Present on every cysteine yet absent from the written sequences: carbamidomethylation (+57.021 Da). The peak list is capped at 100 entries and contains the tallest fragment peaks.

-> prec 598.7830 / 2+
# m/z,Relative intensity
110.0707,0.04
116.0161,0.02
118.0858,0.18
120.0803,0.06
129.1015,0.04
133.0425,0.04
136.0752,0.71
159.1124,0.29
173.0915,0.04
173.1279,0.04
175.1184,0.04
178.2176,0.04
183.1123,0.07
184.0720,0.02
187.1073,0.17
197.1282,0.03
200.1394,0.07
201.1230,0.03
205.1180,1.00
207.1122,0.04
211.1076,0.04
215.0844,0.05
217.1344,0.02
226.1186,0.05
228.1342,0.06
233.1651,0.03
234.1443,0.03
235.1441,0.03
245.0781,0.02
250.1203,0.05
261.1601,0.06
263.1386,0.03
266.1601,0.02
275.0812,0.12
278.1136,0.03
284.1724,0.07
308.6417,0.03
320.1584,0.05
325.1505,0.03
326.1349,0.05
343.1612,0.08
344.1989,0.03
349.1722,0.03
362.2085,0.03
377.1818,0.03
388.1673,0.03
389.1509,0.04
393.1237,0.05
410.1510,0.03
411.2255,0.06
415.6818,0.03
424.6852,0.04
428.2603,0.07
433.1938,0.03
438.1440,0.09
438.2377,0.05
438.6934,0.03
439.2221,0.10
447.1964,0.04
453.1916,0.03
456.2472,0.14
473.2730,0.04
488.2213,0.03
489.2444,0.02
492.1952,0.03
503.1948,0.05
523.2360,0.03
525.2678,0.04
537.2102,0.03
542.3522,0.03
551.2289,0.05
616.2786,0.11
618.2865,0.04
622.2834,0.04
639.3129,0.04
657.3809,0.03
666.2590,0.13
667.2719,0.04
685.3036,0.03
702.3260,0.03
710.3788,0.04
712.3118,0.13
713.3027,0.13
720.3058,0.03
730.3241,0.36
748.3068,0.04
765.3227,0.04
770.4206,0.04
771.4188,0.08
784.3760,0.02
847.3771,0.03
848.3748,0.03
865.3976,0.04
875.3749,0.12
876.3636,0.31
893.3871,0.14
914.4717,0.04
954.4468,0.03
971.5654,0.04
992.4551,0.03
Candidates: {"QVDLCNYVSV": "99%"}
Chemical formula: C51H81N13O18S; Theoretical neutral mass: 1195.5543 Da; Precursor error: -2.4 ppm; Explained intensity: 62%; Cleavages seen: 8 of 9; Source protein: Retinoid isomerohydrolase (RPE65, Q16518)
Annotated peaks: 118.0858 = y1; 133.0425 = immonium C(cam); 136.0752 = immonium Y; 187.1073 = y2-H2O; 200.1394 = a2; 205.1180 = y2; 211.1076 = b2-NH3; 228.1342 = b2; 235.1441 = internal-YV-CO; 250.1203 = internal-NY-CO; 263.1386 = internal-YV; 275.0812 = internal-CN; 278.1136 = internal-NY; 325.1505 = b3-H2O; 326.1349 = b3-NH3; 343.1612 = b3; 377.1818 = internal-NYV; 388.1673 = internal-LCN; 389.1509 = internal-DLC; 438.1440 = internal-CNY; 438.2377 = b4-H2O; 439.2221 = b4-NH3; 456.2472 = b4; 488.2213 = internal-VDLC; 503.1948 = internal-DLCN; 551.2289 = internal-LCNY; 616.2786 = b5; 702.3260 = a6; 712.3118 = b6-H2O; 713.3027 = b6-NH3; 730.3241 = b6; 875.3749 = b7-H2O; 876.3636 = b7-NH3; 893.3871 = b7; 992.4551 = b8

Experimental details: The specimen is from Homo sapiens. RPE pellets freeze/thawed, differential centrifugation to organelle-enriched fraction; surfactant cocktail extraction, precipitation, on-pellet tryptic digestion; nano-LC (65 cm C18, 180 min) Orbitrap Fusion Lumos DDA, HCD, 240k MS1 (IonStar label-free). Conditions of this sample: material: retinal pigment epithelium, organelle-enriched fraction; clinical group: early AMD (Minnesota Grading System stage 2). Digestion enzyme: trypsin. Mass spectrometer used: Orbitrap Fusion Lumos.